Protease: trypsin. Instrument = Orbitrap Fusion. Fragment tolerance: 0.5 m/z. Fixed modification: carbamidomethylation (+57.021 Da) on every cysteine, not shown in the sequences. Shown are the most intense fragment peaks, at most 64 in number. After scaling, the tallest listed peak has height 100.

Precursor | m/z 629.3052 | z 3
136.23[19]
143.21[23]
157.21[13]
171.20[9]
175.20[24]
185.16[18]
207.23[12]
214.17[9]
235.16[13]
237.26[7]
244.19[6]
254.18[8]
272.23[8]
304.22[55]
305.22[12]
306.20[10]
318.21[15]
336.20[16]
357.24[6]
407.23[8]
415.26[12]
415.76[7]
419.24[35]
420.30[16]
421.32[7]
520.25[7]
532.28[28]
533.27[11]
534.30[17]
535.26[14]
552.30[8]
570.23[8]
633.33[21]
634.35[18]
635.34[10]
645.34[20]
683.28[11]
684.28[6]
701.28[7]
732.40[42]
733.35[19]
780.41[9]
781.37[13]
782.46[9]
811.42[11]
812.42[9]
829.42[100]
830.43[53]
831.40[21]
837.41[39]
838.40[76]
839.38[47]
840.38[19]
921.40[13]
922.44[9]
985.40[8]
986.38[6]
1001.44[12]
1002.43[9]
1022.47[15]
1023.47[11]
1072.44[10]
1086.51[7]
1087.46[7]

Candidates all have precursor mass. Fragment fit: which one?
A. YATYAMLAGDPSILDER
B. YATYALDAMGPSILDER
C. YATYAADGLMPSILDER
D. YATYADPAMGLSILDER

A: YATYAMLAGDPSILDER. In terms of matched b and y ions, the counts are 14 for A, 12 for B, 11 for C and 11 for D.

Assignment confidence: confident, 99%
Peak assignments: 829.42: y7, 304.22: y2, 830.43: y7 isotope, 732.40: y6, 419.24: y3, 532.28: y4, 175.20: y1, 645.34: y5, 733.35: y6 isotope, 336.20: b3, 318.21: b3-H2O, 235.16: b2, 157.21: y1-H2O, 207.23: a2, 415.26: y7^2+, 1001.44: y9, 683.28: b6-H2O, 811.42: y7-H2O, 533.27: y4 isotope, 1072.44: y10, 1002.43: y9 isotope, 552.30: b5-H2O, 570.23: b5, 520.25: b10-H2O^2+, 701.28: b6, 684.28: b6-H2O isotope